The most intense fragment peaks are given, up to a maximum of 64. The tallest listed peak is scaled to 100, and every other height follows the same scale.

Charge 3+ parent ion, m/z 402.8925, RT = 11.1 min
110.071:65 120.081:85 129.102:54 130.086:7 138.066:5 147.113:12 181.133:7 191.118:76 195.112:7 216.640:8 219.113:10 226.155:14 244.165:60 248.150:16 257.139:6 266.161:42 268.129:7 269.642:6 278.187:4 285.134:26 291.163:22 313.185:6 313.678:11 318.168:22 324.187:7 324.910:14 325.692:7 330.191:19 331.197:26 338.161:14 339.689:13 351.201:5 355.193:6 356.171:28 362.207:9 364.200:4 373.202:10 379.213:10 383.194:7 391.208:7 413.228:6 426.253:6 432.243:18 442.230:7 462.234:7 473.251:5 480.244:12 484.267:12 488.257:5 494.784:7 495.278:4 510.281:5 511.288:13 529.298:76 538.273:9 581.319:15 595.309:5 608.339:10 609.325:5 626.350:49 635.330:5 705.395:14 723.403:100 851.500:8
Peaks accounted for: {"y1 +K": 147.113, "y2 +P": 244.165, "y3 +S": 331.197, "y4 +T": 432.243, "y5 +P": 529.298, "y6 +P": 626.350, "y6^2": 313.678, "y7 +P": 723.403, "y7^2": 362.207, "y8 +K": 851.500, "y8^2": 426.253, "y9^2 +H": 494.784, "y9^3": 330.191, "b2 +AF": 219.113, "b3 +H": 356.171, "b4 +K": 484.267, "b5 +P": 581.319, "b5^2": 291.163, "b6^2 +P": 339.689, "y1-18": 129.102, "y1-17": 130.086, "y2-18": 226.155, "y3-18": 313.185, "y5-18": 511.288, "y6-18": 608.339, "y6-17": 609.325, "y7-18": 705.395, "b3-18": 338.161, "b7-18^2": 379.213, "b9-18^2": 473.251, "a2": 191.118, "PP internal": 195.112, "FH-28 internal": 257.139, "HK internal": 266.161, "FH internal": 285.134, "PPTS internal": 383.194, "FHK internal": 413.228, "PPPTS internal": 480.244, "FHKP internal": 510.281, "imm H": 110.071, "imm F": 120.081}
Candidate: AFHKPPPTSPK, confident, 99%
Modifications: none
Chemical formula: C57H87N15O14
Monoisotopic mass: 1205.6557 Da
Intensity explained: 85%
Precursor neutral mass: 1205.656 Da

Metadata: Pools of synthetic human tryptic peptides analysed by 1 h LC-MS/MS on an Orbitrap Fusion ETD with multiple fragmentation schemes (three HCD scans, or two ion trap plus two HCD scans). Experimental condition: run type: standard. Fragmentation | HCD. Source: synthetic peptides.